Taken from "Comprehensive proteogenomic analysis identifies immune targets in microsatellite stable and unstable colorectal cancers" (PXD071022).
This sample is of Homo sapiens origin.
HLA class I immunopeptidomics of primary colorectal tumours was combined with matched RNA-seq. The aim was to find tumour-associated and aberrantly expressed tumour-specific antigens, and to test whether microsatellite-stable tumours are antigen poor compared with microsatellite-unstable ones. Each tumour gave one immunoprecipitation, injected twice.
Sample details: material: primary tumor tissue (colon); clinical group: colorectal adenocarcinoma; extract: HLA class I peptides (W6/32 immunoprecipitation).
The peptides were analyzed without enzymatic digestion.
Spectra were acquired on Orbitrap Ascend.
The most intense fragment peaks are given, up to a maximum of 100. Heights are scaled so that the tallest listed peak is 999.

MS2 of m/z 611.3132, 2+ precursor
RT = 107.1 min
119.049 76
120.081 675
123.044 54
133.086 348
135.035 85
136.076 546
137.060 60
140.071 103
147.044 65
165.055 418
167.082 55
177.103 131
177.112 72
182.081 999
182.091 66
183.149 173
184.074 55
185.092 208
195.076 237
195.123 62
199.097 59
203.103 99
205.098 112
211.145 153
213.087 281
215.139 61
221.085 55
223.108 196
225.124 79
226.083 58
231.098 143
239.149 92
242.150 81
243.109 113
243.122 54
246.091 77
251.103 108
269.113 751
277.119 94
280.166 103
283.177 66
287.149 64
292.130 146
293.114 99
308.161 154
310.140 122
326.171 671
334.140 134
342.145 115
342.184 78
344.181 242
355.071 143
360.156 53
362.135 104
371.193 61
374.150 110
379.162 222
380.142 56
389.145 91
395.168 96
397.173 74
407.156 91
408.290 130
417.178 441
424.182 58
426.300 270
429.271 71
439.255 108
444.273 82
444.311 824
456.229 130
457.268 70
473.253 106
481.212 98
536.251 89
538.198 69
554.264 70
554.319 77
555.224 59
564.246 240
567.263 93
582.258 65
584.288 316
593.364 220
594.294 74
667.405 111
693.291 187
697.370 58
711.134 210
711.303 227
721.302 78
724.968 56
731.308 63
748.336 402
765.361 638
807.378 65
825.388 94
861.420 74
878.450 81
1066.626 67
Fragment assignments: y(1) +Y at 182.081 | y(2) +Q at 310.140 | y(3) +N at 424.182 | y(4) +M at 555.224 | y(6) +PI at 765.361 | y(7) +L at 878.450 | b(2) +ET at 231.098 | b(3) +I at 344.181 | b(4) +L at 457.268 | b(5) +P at 554.319 | b(6) +I at 667.405 | y(2)-H2O at 292.130 | y(2)-NH3 at 293.114 | y(3)-NH3 at 407.156 | y(4)-NH3 at 538.198 | y(6)-NH3 at 748.336 | y(7)-NH3 at 861.420 | b(2)-H2O at 213.087 | b(3)-H2O at 326.171 | b(4)-H2O at 439.255 | a(2) at 203.103 | a(4) at 429.271 | int PIM at 342.184 | int MNQ at 374.150 | int PIMN at 456.229 | int PIMNQ at 584.288 | imm(Y) at 136.076
ID: ETILPIMNQY - 99%
Mods: none
Precursor error: +0.6 ppm
Matched intensity: 36%
Bond coverage: 8 of 9
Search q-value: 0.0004
Source protein: Mitochondrial Rho GTPase 1 (RHOT1, Q8IXI2)
Position in protein: 129-138